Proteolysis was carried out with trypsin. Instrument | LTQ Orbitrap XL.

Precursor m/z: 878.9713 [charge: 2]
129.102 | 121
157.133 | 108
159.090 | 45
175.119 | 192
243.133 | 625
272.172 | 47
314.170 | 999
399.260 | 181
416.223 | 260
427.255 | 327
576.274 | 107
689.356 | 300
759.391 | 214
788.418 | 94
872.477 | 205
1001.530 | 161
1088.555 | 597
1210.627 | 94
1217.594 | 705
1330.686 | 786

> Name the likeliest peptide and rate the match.
LEAILESEIETLGSPR
Probability: 99%

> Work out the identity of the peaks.
175.119	y1
243.133	b2
272.172	y2
314.170	b3
399.260	a4
416.223	y4
427.255	b4
759.391	y7
872.477	y8
1001.530	y9
1088.555	y10
1210.627	b11-18
1217.594	y11
1330.686	y12